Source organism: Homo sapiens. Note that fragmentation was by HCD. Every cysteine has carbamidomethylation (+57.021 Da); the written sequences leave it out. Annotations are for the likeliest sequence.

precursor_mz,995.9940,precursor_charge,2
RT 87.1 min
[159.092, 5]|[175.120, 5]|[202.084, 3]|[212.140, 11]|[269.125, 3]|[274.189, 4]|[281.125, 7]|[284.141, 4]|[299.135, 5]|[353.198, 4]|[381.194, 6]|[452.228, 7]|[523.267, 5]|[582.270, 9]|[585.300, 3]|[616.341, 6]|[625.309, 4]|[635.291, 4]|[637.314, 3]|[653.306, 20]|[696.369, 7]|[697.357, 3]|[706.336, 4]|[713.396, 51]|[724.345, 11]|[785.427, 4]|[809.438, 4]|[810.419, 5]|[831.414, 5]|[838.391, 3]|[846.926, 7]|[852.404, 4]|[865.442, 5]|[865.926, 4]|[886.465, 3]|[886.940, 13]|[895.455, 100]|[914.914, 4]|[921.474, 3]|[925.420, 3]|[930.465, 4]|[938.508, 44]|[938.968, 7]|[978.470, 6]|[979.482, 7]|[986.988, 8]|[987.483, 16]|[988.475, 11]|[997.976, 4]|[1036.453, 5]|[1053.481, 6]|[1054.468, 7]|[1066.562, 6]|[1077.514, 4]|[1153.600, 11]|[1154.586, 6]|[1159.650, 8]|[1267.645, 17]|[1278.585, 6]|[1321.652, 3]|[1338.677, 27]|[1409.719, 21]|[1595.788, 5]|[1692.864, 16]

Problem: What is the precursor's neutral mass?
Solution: 1989.973 Da, the result of (m/z minus 1.00728) times 2.

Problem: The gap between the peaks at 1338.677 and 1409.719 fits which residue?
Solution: The gap comes to 71.042. The residue that fits is alanine (A), residue mass 71.037.

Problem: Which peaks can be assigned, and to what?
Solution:
y5+: 616.341
y6+: 713.396
y8+: 938.508
y9+: 1066.562
y10+: 1153.600
y11+: 1267.645
y12+: 1338.677
y13+: 1409.719
y14+: 1595.788
y15+: 1692.864
y15++: 846.926
y16++: 895.455
y17++: 938.968
b3+: 202.084
b4+: 299.135
b6+: 582.270
b7+: 653.306
b8+: 724.345
b9+: 838.391
b10+: 925.420
b11+: 1053.481
b13+: 1278.585
y6-NH3+: 696.369
y8-NH3+: 921.474
y11-H2O++: 625.309
y12-NH3+: 1321.652
y16-NH3++: 886.940
y17-NH3++: 930.465
b4-H2O+: 281.125
b7-H2O+: 635.291
b8-H2O+: 706.336
b11-NH3+: 1036.453
precursor-H2O++: 986.988
precursor-NH3++: 987.483
int PW: 284.141
int PPW: 381.194
int PPWA: 452.228
int PPWAA: 523.267
int PPWAAN: 637.314
imm. W: 159.092

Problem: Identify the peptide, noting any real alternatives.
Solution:
* GGSPPWAANSQPQPPRESK: confident

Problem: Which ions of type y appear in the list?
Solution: y5, y6, y8, y9, y10, y11, y12, y13, y14, y15, y16 and y17.

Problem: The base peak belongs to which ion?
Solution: For m/z 895.455, the assignment is y16++: the last 16 residues (PPWAANSQPQPPRESK), charge 2+.

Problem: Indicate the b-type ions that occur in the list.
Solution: b3, b4, b6, b7, b8, b9, b10, b11 and b13.